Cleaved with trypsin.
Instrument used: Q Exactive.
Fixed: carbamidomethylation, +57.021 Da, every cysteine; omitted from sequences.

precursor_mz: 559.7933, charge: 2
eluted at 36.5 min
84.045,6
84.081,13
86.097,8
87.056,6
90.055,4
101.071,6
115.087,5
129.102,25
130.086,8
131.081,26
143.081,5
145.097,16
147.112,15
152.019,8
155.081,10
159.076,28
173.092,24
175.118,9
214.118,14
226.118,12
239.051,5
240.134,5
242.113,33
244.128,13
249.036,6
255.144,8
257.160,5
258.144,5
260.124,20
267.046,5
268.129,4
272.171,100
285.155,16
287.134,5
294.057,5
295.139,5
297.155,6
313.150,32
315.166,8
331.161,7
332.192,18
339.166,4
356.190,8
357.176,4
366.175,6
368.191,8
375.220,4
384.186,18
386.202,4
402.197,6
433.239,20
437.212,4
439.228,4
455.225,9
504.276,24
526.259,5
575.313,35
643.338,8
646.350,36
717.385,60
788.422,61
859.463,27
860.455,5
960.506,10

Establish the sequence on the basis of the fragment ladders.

The precursor has m/z 559.7933 and charge 2+, which gives a neutral mass of 1117.572 Da.

Take water plus a proton (19.018) as the start and read the y series from the C-terminus:
y1 147.112: +128.094 = K
y3 332.192: +185.080 = possibly A + N, or G + Q (order not shown)
y4 433.239: +101.047 = T
y5 504.276: +71.037 = A
y6 575.313: +71.037 = A
y7 646.350: +71.037 = A
y8 717.385: +71.035 = A
y9 788.422: +71.037 = A
y10 859.463: +71.041 = A
y11 960.506: +101.043 = T
MH+ exceeds the last y ion by 158.07, corresponding to possibly A + S, or G + T (order not shown)

In the b series, reading runs from the N-terminus and begins at a proton (1.007):
b2 159.076: +158.069 = possibly A + S, or G + T (order not shown)
b3 260.124: +101.048 = T
b4 331.161: +71.037 = A
b5 402.197: +71.036 = A

These singly charged ions give only part of the sequence: [158.069 Da]TAAAAAAT[185.080 Da]K.

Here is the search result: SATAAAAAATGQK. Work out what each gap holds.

158.069 Da is SA, whose residues add up to 158.069.
185.080 Da is GQ, whose residues add up to 185.080.
The peptide's calculated mass is 1117.573 Da.

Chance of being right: 0.99
Peak labels:
m/z 84.045: imm Q-NH3
m/z 84.081: imm K-NH3
m/z 101.071: imm Q
m/z 115.087: internal AA-CO
m/z 129.102: y1-H2O
m/z 130.086: y1-NH3
m/z 131.081: a2
m/z 143.081: internal AA
m/z 145.097: internal AT-CO
m/z 147.112: y1
m/z 155.081: internal AT-H2O
m/z 159.076: b2
m/z 173.092: internal AT
m/z 214.118: internal AAA
m/z 226.118: internal ATA-H2O
m/z 242.113: b3-H2O
m/z 244.128: internal ATA
m/z 257.160: y2-H2O
m/z 258.144: y2-NH3
m/z 260.124: b3
m/z 285.155: internal AAAA
m/z 287.134: internal TGQ
m/z 313.150: b4-H2O
m/z 315.166: y3-NH3
m/z 331.161: b4
m/z 332.192: y3
m/z 384.186: b5-H2O
m/z 386.202: y9-NH3^2+
m/z 402.197: b5
m/z 433.239: y4
m/z 455.225: b6-H2O
m/z 504.276: y5
m/z 526.259: b7-H2O
m/z 575.313: y6
m/z 646.350: y7
m/z 717.385: y8
m/z 788.422: y9
m/z 859.463: y10
m/z 960.506: y11